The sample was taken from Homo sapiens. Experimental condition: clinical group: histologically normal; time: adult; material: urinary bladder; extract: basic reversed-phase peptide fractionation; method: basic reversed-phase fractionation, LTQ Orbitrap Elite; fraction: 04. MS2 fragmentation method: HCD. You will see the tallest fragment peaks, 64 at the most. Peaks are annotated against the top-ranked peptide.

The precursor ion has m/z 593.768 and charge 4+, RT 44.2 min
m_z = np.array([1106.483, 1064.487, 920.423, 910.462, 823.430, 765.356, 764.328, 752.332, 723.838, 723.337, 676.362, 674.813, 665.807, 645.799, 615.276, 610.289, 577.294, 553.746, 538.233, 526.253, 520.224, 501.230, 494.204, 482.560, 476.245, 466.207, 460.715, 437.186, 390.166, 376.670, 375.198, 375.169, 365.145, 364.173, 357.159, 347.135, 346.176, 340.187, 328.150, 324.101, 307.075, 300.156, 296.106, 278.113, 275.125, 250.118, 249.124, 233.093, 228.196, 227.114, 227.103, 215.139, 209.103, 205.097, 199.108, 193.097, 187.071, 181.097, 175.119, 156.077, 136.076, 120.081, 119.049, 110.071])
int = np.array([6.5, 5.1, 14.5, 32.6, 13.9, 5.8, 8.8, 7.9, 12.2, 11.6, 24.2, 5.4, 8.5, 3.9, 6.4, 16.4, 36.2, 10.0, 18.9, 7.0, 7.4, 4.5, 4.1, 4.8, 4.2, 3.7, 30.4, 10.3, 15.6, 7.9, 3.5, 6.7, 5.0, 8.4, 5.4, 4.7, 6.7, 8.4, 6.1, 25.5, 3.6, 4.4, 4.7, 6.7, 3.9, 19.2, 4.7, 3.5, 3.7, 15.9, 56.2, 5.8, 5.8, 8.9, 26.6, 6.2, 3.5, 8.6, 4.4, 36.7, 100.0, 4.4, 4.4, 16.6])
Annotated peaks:
| m/z | ion |
|---|---|
| 110.071 | imm. H |
| 136.076 | imm. Y |
| 156.077 | y1 |
| 181.097 | internal TP-H2O |
| 187.071 | internal GE |
| 199.108 | internal TP |
| 209.103 | y2-H2O |
| 215.139 | internal LT |
| 227.103 | internal PE |
| 227.114 | y2 |
| 275.125 | y7 3+ |
| 296.106 | a2 |
| 300.156 | internal ELG |
| 324.101 | b2 |
| 328.150 | internal TPE |
| 340.187 | internal PEL |
| 357.159 | internal C[Carbamidomethyl]LT-H2O |
| 364.173 | y3 |
| 375.169 | internal C[Carbamidomethyl]LT |
| 376.670 | y6 2+ |
| 390.166 | internal PEY |
| 437.186 | b3 |
| 460.715 | y8 2+ |
| 482.560 | y13 3+ |
| 501.230 | y4 |
| 520.224 | b4-H2O |
| 526.253 | internal PELGE |
| 538.233 | b4 |
| 553.746 | y10 2+ |
| 610.289 | y11 2+ |
| 615.276 | y5 |
| 665.807 | y12-H2O 2+ |
| 674.813 | y12 2+ |
| 723.337 | y13 2+ |
| 723.838 | y13 2+ iso1 |
| 752.332 | y6 |
| 764.328 | b6 |
| 920.423 | y8 |
| 1106.483 | y10 |
Matches:
1) YC[Carbamidomethyl]LTPEYPELGEPAHNHHAH	almost certain
Monoisotopic mass: 2371.0440 Da; Backbone bonds with an ion: 16 of 19; Protein's organism: Homo sapiens